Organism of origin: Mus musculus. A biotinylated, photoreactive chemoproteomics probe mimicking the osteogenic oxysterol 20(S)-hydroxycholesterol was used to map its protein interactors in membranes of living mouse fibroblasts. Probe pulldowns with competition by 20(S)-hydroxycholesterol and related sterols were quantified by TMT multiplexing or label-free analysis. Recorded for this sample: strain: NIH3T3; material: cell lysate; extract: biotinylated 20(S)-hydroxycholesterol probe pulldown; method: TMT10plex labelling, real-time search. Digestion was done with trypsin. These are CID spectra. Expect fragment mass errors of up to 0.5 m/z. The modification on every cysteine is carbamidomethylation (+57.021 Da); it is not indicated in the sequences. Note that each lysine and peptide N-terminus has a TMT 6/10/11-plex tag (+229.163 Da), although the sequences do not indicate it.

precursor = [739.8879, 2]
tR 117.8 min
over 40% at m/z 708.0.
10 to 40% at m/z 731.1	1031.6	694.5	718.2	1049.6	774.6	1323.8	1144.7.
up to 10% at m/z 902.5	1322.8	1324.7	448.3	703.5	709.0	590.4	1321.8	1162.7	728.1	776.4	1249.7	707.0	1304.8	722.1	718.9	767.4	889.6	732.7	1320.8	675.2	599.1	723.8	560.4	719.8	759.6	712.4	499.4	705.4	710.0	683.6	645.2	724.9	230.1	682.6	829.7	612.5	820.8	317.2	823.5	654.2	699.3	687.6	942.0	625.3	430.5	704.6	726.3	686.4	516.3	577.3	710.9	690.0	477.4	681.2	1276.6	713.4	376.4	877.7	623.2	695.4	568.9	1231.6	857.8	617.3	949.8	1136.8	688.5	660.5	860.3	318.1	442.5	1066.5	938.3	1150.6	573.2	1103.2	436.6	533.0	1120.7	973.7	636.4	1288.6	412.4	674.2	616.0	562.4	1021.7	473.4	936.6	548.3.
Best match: SLCLAQEICR, 0.99
Mods: only the fixed ones
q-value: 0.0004
Protein: Malonate--CoA ligase ACSF3, mitochondrial (Acsf3, Q3URE1)
Protein positions: 75-84
Protein's organism: Mus musculus
Precursor neutral mass: 1477.761 Da
Stretches of unproven order: none
Annotated peaks:
412.4 b2-H2O
448.3 y3
562.4 a3
577.3 y4
590.4 b3
703.5 b4
704.6 b4 M+1
705.4 y5
731.1 prec-H2O(2+)
774.6 b5
776.4 y6
889.6 y7
902.5 b6
1031.6 b7
1049.6 y8
1144.7 b8
1162.7 y9
1304.8 b9